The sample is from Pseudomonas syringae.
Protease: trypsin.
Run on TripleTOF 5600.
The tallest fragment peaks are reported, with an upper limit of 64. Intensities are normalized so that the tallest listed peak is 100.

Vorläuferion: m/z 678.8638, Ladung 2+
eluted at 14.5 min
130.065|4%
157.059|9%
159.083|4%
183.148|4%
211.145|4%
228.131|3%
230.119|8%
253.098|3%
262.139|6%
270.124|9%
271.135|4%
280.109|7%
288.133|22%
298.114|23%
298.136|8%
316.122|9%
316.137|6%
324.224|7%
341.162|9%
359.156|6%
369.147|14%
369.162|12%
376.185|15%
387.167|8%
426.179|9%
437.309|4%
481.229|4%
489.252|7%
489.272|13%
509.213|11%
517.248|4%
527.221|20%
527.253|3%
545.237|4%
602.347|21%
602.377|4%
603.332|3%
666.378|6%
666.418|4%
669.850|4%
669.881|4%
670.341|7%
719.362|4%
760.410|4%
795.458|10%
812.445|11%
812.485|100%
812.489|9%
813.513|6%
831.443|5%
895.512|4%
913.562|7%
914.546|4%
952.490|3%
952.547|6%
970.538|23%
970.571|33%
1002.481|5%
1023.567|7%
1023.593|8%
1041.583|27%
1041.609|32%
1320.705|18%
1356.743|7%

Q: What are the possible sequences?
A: {"EWAGTPILLNDK": "secure"}

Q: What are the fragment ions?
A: 970.571 (y9+) | 1041.583 (y10+) | 298.114 (b2-H2O+) | 288.133 (a2+) | 602.347 (y5+) | 527.221 (b5-H2O+) | 376.185 (y3+) | 489.272 (y4+) | 369.162 (b3-H2O+) | 795.458 (y7-NH3+) | 426.179 (b4-H2O+) | 812.489 (y7+) | 1023.593 (y10-H2O+) | 387.167 (b3+) | 670.341 (prec-NH3++) | 359.156 (y3-NH3+) | 952.547 (y9-H2O+) | 262.139 (y2+) | 669.850 (prec-H2O++) | 895.512 (y8-H2O+) | 545.237 (b5+)

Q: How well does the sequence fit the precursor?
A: theoretical_mz=678.8615; error=+3.3 ppm.

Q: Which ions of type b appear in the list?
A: b3 and b5.